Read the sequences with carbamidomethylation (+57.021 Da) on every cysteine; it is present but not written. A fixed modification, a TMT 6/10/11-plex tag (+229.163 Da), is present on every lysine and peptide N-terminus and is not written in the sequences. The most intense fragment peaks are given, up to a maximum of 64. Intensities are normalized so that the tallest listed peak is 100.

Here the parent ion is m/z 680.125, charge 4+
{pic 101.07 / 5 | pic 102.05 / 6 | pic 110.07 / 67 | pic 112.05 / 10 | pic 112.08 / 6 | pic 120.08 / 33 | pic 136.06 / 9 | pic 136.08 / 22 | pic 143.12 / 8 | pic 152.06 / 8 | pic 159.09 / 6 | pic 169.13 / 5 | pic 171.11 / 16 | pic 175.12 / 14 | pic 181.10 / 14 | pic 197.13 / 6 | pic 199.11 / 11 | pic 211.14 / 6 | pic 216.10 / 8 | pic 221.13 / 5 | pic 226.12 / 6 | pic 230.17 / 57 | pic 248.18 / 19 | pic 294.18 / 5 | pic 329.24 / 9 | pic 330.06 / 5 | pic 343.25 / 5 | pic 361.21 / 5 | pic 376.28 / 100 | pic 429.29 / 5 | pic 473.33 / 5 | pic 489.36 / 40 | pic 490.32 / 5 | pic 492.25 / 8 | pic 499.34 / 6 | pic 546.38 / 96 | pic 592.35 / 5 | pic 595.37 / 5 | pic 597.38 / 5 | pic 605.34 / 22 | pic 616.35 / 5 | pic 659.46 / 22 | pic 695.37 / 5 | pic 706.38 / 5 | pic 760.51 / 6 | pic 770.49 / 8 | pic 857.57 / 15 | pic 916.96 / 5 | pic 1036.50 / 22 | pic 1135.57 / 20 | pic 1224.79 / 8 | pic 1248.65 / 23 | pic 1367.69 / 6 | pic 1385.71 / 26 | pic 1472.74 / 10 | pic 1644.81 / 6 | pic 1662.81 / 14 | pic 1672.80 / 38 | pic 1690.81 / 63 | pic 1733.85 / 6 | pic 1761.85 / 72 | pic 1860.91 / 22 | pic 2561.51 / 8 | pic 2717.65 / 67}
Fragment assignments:
376.28 y1
546.38 y3
1761.85 b13
110.07 immonium H
1690.81 b12
230.17 intact tag
489.36 y2
1672.80 b12-H2O
1248.65 b9
1036.50 b7
605.34 b3
659.46 y4
1860.91 b14
1135.57 b8
171.11 int(AV)
857.57 y6
181.10 int(PT-H2O)
1662.81 a12
199.11 int(PT)
143.12 int(AV-CO)
216.10 int(SQ)
492.25 b2
1733.85 a13
159.09 immonium W
197.13 int(VP)
760.51 y5
101.07 immonium Q
361.21 b1
169.13 int(VP-CO)
706.38 b4
429.29 y6 2+
Shortlist:
- MMITSQDVLH(+15.99)SW(+15.99)AVPTLGLK, 0.99
Source protein: Cytochrome c oxidase subunit 2 (MT-CO2, P00403) | Residues: 152-171 | Observed mass: 2716.471 Da

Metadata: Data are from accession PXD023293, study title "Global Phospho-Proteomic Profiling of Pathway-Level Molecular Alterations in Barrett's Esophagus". The sample under study is from Homo sapiens. Sample conditions: material: esophageal biopsy; multiplexed: Barrett's esophagus, paired adjacent normal and non-Barrett's control biopsies. The peptides come from proteins digested with trypsin. For these measurements the instrument was Q Exactive HF-X. The software merged each recognised isotope cluster into one peak at charge 1.